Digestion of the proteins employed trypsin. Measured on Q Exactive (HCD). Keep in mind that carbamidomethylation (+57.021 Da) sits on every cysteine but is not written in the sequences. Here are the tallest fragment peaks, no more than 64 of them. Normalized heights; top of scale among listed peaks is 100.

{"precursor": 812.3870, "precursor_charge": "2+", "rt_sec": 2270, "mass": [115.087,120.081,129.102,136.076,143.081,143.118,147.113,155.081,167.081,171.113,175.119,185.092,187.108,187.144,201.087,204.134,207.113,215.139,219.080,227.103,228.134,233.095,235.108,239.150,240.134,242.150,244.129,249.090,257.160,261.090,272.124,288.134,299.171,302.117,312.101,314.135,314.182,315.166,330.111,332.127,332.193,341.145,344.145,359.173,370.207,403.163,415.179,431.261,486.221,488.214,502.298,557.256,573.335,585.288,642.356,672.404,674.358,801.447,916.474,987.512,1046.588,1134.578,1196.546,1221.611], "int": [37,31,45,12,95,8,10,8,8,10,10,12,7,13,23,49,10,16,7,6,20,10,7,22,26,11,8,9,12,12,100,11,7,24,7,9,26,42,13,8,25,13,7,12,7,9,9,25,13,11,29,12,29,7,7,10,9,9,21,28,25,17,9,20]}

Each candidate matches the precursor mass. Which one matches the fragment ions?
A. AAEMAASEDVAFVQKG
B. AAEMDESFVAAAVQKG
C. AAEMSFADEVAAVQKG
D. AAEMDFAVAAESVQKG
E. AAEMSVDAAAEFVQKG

Option C: AAEMSFADEVAAVQKG. b and y ions matched: 7 for A, 9 for B, 14 for C, 7 for D and 8 for E.

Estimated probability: 99%
Peak labels: 115.09 -> a2, 120.08 -> imm F, 143.08 -> b2, 143.12 -> int(VA-CO), 171.11 -> int(VA), 187.11 -> y2-NH3, 201.09 -> int(AE), 204.13 -> y2, 207.11 -> int(SF-CO), 219.08 -> int(MS), 228.13 -> int(VQ), 233.10 -> int(EM-CO), 235.11 -> int(SF), 242.15 -> int(VAA), 244.13 -> a3, 257.16 -> int(QK), 261.09 -> int(EM), 272.12 -> b3, 299.17 -> int(AVQ), 314.18 -> y3-H2O, 315.17 -> y3-NH3, 332.13 -> int(AEM), 332.19 -> y3, 344.15 -> int(DEV), 370.21 -> int(AAVQ), 403.16 -> b4, 415.18 -> int(ADEV), 431.26 -> y4, 502.30 -> y5, 573.34 -> y6, 672.40 -> y7, 801.45 -> y8, 916.47 -> y9, 987.51 -> y10, 1134.58 -> y11, 1221.61 -> y12